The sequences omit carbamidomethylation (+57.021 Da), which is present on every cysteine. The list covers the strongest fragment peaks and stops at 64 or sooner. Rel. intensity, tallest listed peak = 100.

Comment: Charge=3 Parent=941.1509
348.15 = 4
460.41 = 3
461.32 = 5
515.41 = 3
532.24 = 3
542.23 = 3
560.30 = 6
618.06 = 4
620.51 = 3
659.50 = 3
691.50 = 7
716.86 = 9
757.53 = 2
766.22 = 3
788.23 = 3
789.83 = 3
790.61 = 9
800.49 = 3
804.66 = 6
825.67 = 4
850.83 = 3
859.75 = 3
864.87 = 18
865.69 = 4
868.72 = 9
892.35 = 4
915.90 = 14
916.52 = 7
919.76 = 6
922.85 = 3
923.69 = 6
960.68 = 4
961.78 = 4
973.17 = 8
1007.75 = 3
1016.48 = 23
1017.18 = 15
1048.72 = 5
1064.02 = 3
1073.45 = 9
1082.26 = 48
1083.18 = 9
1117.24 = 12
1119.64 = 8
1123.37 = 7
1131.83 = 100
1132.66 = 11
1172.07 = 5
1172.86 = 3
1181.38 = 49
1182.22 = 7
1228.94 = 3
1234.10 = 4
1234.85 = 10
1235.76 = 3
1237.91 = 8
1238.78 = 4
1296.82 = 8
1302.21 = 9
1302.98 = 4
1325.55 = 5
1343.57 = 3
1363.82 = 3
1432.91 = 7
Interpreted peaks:
620.51 → y5
691.50 → y6
804.66 → y7
919.76 → y8
460.41 → y8(2+)
1048.72 → y9
1119.64 → y10
1234.85 → y11
618.06 → y11(2+)
1363.82 → y12
915.90 → y16(2+)
973.17 → y17(2+)
1016.48 → y18(2+)
1082.26 → y19(2+)
1131.83 → y20(2+)
1181.38 → y21(2+)
1237.91 → y22(2+)
1302.21 → y23(2+)
868.72 → y23(3+)
348.15 → b3
461.32 → b4
659.50 → b6
790.61 → b7
1073.45 → y19-H2O(2+) or y19-NH3(2+)
1235.76 → y11 isotope
Peptide call: FAELVVMSNPSK[+8.0142]FEDAEDIAK[+8.0142]ESLK[+8.0142]
Estimated confidence: very high, 99%
PTMs: a heavy SILAC label on K12, a heavy SILAC label on K21 and a heavy SILAC label on K25 | Molecular formula: C106[13C]18H197N23[15N]6O42S | Share of listed intensity explained: 63% | From protein: Uncharacterized protein (NWMN_1196, A0A0H3KG60) | Organism: Staphylococcus aureus

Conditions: Sample from Staphylococcus aureus subsp. aureus str. Newman. Recorded for this sample: strain: Newman; material: cells; medium: chemically defined medium without methionine; treatment: methionine addition after methionine deprivation; dose: 10 mM methionine. The digesting enzyme was trypsin. The fragment scans are low resolution (about ±0.5 m/z).